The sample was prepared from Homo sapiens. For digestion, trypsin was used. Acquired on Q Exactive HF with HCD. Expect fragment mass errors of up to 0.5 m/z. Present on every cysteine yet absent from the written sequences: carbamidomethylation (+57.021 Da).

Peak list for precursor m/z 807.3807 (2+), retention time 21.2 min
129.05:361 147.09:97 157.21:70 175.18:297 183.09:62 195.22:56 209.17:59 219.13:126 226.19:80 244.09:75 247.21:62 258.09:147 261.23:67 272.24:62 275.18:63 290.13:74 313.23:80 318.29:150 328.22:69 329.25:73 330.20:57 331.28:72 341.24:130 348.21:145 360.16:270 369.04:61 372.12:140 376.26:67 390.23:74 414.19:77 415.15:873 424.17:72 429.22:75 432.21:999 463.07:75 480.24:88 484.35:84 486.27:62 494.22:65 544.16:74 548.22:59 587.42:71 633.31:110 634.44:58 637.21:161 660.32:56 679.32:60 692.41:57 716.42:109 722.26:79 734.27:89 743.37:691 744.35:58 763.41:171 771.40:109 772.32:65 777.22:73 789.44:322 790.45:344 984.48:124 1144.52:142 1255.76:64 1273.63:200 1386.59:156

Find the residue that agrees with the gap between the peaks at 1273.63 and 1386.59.
Delta = 112.96; match: leucine or isoleucine (L/I) (residue mass 113.08).

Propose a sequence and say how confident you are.
KVIECSYTSADGQR [0.99]

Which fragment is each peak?
743.37 y13++, 175.18 y1, 360.16 y3, 1273.63 y11, 637.21 y11++, 1386.59 y12, 1144.52 y10, 341.24 b3, 984.48 y9, 633.31 y6, 716.42 y7-H2O, 734.27 y7, 313.23 a3, 157.21 y1-H2O, 634.44 y6 isotope

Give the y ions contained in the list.
y1, y3, y6, y7, y9, y10, y11, y12 and y13.

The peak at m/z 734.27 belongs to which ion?
At m/z 734.27 the ion is y7, which denotes the last 7 residues (TSADGQR), charge 1+.

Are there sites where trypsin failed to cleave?
The peptide has 1, after K1.